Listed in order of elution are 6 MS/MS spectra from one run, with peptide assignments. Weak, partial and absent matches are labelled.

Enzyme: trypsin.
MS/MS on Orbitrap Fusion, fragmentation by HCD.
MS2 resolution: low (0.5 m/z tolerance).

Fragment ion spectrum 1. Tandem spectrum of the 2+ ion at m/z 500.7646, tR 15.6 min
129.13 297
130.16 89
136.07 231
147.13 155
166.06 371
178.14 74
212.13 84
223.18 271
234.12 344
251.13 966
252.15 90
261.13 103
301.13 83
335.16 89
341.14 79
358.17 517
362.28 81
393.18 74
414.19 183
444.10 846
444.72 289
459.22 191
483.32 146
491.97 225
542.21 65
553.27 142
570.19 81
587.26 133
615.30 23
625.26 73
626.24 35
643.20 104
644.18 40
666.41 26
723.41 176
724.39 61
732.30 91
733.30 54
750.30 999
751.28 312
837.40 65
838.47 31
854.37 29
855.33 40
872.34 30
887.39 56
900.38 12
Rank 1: LHYQTPNK (very strong)
Modified residues: none
Elemental formula: C45H69N13O13
Cleavages seen: 7 of 7
Stretches of unproven order: none
Interpreted peaks:
| m/z | ion |
|---|---|
| 129.13 | y1-H2O+ |
| 136.07 | imm(Y) |
| 147.13 | y1+ |
| 223.18 | a2+ |
| 251.13 | b2+ |
| 261.13 | y2+ |
| 341.14 | y3-NH3+ |
| 358.17 | y3+ |
| 414.19 | b3+ |
| 444.10 | y7++ |
| 459.22 | y4+ |
| 491.97 | precursor-H2O++ |
| 542.21 | b4+ |
| 570.19 | y5-NH3+ |
| 587.26 | y5+ |
| 615.30 | a5+ |
| 625.26 | b5-H2O+ |
| 643.20 | b5+ |
| 644.18 | b5+ iso1 |
| 723.41 | b6-NH3+ |
| 724.39 | b6-NH3+ iso1 |
| 732.30 | y6-H2O+ |
| 750.30 | y6+ |
| 751.28 | y6+ iso1 |
| 837.40 | b7-NH3+ |
| 838.47 | b7-NH3+ iso1 |
| 854.37 | b7+ |
| 887.39 | y7+ |

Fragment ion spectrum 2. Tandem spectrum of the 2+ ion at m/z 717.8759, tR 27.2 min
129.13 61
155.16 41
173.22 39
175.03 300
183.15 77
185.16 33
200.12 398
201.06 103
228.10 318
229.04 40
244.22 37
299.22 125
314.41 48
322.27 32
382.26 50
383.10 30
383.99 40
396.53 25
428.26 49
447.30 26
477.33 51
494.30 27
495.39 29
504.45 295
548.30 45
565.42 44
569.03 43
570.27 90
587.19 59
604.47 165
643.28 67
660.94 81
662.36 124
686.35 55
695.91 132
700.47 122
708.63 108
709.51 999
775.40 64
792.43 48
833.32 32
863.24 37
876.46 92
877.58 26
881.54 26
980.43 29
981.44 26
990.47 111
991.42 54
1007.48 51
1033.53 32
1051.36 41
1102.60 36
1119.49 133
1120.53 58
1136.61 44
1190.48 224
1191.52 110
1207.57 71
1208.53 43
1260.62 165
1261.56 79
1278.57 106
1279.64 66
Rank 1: NLAENTLNAYRR (very strong)
Modified residues: none
Elemental formula: C60H99N21O20
Cleavages seen: 9 of 11
Stretches of unproven order: L7-N8, Y10-R11
Interpreted peaks:
| m/z | ion |
|---|---|
| 175.03 | y1+ |
| 200.12 | a2+ |
| 228.10 | b2+ |
| 299.22 | b3+ |
| 428.26 | b4+ |
| 447.30 | y7++ |
| 477.33 | y3-NH3+ |
| 494.30 | y3+ |
| 504.45 | y8++ |
| 548.30 | y4-NH3+ |
| 565.42 | y4+ |
| 604.47 | y10++ |
| 643.28 | b6+ |
| 660.94 | y11++ |
| 662.36 | y5-NH3+ |
| 708.63 | precursor-H2O++ |
| 775.40 | y6-NH3+ |
| 792.43 | y6+ |
| 876.46 | y7-NH3+ |
| 877.58 | y7-NH3+ iso1 |
| 990.47 | y8-NH3+ |
| 991.42 | y8-NH3+ iso1 |
| 1007.48 | y8+ |
| 1119.49 | y9-NH3+ |
| 1120.53 | y9-NH3+ iso1 |
| 1136.61 | y9+ |
| 1190.48 | y10-NH3+ |
| 1191.52 | y10-NH3+ iso1 |
| 1207.57 | y10+ |
| 1208.53 | y10+ iso1 |
| 1260.62 | b11+ |
| 1261.56 | b11+ iso1 |

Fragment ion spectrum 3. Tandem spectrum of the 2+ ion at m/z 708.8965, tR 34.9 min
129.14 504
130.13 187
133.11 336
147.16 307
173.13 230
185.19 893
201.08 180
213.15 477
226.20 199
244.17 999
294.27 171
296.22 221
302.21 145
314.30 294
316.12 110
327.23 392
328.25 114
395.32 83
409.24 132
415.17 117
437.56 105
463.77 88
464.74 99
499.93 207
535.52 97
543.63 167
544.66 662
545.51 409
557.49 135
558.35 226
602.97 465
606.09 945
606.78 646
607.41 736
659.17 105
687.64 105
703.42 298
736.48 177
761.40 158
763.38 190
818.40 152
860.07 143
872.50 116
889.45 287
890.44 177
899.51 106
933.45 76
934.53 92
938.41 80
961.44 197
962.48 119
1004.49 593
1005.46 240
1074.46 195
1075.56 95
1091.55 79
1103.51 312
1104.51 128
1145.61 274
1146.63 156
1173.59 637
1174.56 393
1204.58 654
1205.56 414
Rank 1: VITVDADGRFVPK (very strong)
Modified residues: none
Elemental formula: C64H105N17O19
Cleavages seen: 9 of 12
Stretches of unproven order: V1-I2, G8-F10
Interpreted peaks:
| m/z | ion |
|---|---|
| 129.14 | y1-H2O+ |
| 147.16 | y1+ |
| 185.19 | a2+ |
| 213.15 | b2+ |
| 226.20 | y2-H2O+ |
| 244.17 | y2+ |
| 296.22 | b3-H2O+ |
| 314.30 | b3+ |
| 395.32 | b4-H2O+ |
| 602.97 | y11++ |
| 703.42 | y6+ |
| 818.40 | y7+ |
| 889.45 | y8+ |
| 890.44 | y8+ iso1 |
| 899.51 | a9+ |
| 1004.49 | y9+ |
| 1005.46 | y9+ iso1 |
| 1074.46 | b10+ |
| 1075.56 | b10+ iso1 |
| 1103.51 | y10+ |
| 1104.51 | y10+ iso1 |
| 1145.61 | a11+ |
| 1173.59 | b11+ |
| 1174.56 | b11+ iso1 |
| 1204.58 | y11+ |
| 1205.56 | y11+ iso1 |

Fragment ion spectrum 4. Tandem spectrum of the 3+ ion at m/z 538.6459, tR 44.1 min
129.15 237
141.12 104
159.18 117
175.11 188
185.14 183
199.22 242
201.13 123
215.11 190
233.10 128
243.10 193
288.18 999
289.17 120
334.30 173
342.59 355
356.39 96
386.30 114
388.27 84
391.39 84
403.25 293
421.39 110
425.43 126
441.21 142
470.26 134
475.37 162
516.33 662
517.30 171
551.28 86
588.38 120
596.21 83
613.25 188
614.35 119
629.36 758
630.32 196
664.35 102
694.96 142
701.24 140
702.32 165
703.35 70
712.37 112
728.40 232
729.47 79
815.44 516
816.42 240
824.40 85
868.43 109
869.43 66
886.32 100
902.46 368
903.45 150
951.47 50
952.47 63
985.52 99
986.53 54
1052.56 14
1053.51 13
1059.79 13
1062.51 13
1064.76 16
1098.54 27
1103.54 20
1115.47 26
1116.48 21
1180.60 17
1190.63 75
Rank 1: LEKQNVSSVIIDLR (very strong)
Modified residues: none
Elemental formula: C70H124N20O23
Cleavages seen: 11 of 13
Stretches of unproven order: L1-E2, K3-Q4
Interpreted peaks:
| m/z | ion |
|---|---|
| 175.11 | y1+ |
| 215.11 | a2+ |
| 243.10 | b2+ |
| 288.18 | y2+ |
| 391.39 | b7-H2O++ |
| 403.25 | y3+ |
| 516.33 | y4+ |
| 517.30 | y4+ iso1 |
| 596.21 | b5-NH3+ |
| 613.25 | b5+ |
| 629.36 | y5+ |
| 630.32 | y5+ iso1 |
| 664.35 | b12++ |
| 712.37 | b6+ |
| 728.40 | y6+ |
| 729.47 | y6+ iso1 |
| 815.44 | y7+ |
| 816.42 | y7+ iso1 |
| 868.43 | b8-H2O+ |
| 886.32 | b8+ |
| 902.46 | y8+ |
| 903.45 | y8+ iso1 |
| 985.52 | b9+ |
| 986.53 | b9+ iso1 |
| 1098.54 | b10+ |
| 1115.47 | y10+ |
| 1116.48 | y10+ iso1 |

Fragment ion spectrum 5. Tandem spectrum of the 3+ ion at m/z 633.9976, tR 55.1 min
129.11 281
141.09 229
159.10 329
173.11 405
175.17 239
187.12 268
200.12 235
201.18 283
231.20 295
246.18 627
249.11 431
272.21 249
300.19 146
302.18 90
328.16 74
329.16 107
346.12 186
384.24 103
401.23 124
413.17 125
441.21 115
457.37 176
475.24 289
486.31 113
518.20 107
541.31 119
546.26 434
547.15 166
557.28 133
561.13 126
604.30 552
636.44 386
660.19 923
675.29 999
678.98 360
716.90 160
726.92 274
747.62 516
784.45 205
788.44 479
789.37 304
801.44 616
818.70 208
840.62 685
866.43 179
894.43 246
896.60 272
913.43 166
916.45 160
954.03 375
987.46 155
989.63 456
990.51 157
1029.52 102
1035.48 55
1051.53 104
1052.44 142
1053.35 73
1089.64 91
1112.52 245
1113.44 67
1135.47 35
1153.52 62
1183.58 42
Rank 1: DEKIANLEAQLAEAQTR (very strong)
Modified residues: none
Elemental formula: C79H134N24O30
Cleavages seen: 11 of 16
Stretches of unproven order: D1-K3, N6-L7, A14-T16
Interpreted peaks:
| m/z | ion |
|---|---|
| 175.17 | y1+ |
| 187.12 | b3++ |
| 457.37 | b8++ |
| 475.24 | y4+ |
| 486.31 | b4+ |
| 557.28 | b5+ |
| 604.30 | y5+ |
| 675.29 | y6+ |
| 784.45 | b7+ |
| 788.44 | y7+ |
| 789.37 | y7+ iso1 |
| 913.43 | b8+ |
| 916.45 | y8+ |
| 987.46 | y9+ |
| 1112.52 | b10+ |
| 1113.44 | b10+ iso1 |

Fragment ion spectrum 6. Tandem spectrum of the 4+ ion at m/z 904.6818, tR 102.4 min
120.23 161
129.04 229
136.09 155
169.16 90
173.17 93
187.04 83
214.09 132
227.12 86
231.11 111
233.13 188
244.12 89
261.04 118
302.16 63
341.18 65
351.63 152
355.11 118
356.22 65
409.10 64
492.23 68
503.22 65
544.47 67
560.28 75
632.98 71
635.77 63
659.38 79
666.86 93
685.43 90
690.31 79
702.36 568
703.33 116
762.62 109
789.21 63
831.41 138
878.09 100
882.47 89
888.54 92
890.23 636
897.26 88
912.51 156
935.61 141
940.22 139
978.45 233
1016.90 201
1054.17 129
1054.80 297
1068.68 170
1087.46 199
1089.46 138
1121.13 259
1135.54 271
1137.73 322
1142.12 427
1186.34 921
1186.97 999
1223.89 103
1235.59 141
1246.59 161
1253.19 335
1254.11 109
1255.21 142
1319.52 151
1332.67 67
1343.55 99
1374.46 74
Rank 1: FMELAFQHM[+15.9949]ADTADRLNEFPEQFEPLFGLR (weak); FM[+15.9949]ELAFQHMADTADRLNEFPEQFEPLFGLR (very weak)
The peaks do not settle the modification site.
Interpreted peaks (top candidate):
| m/z | ion |
|---|---|
| 173.17 | y3++ |
| 261.04 | b2-H2O+ or b4++ |
| 351.63 | y6++ |
| 492.23 | y4+ |
| 503.22 | b4-H2O+ |
| 666.86 | y11++ |
| 685.43 | y6-NH3+ |
| 702.36 | y6+ |
| 703.33 | y6+ iso1 |
| 831.41 | y7+ |
| 978.45 | y8+ |
| 1054.17 | y17++ |
| 1089.46 | y18++ or y9-NH3+ |
| 1142.12 | b19++ or b29-H2O+++ |
| 1235.59 | y10+ |
| 1246.59 | b21-H2O++ |
| 1319.52 | b22++ or b11-H2O+ |
| 1332.67 | y11+ |